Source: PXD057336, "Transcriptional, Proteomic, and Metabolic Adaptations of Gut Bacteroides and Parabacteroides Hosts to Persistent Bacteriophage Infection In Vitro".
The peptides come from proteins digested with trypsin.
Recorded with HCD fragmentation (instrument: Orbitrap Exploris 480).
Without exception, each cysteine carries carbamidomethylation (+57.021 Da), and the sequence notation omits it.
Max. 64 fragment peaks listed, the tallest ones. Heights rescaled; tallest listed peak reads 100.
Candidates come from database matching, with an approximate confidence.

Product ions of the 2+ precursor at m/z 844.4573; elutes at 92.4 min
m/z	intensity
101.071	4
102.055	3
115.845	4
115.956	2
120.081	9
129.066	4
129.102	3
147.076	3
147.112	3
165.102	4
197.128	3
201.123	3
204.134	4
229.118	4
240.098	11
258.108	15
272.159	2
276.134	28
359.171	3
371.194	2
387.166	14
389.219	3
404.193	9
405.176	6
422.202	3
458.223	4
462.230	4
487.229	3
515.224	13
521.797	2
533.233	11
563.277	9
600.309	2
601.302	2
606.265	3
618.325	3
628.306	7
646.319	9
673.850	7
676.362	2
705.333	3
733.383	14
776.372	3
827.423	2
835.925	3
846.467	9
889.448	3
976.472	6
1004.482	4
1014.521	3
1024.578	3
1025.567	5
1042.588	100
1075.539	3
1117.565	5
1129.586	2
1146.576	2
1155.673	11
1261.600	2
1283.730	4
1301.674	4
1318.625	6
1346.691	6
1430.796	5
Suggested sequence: EQFQIPVIGITGSNGK, probability 0.99
Mods: none | Molecular formula: C75H122N20O24 | Monoisotopic mass: 1686.8941 Da | Mass error: +3.5 ppm | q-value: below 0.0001 | Order taken from the database: E1-Q2, P6-V7, G12-N14
Peak assignments: 101.071 = imm Q; 102.055 = a1; 120.081 = imm F; 129.102 = y1-H2O; 147.112 = y1; 197.128 = int(PV); 204.134 = y2; 240.098 = b2-H2O; 258.108 = b2; 272.159 = int(GIT); 276.134 = int(QF); 387.166 = b3-H2O; 389.219 = int(FQI); 404.193 = int(QFQ); 405.176 = b3; 462.230 = y5; 515.224 = b4-H2O; 521.797 = y11²⁺; 533.233 = b4; 563.277 = y6; 618.325 = a5; 628.306 = b5-H2O; 646.319 = b5; 676.362 = y7; 733.383 = y8; 846.467 = y9; 1024.578 = y11-H2O; 1025.567 = y11-NH3; 1042.588 = y11; 1155.673 = y12; 1283.730 = y13; 1430.796 = y14
Probable co-eluting peptide: LTQDILDLAVANNCK [z=2] - 458.223 = b4; 606.265 = y5; 705.333 = y6; 776.372 = y7; 1004.482 = y9; 1117.565 = y10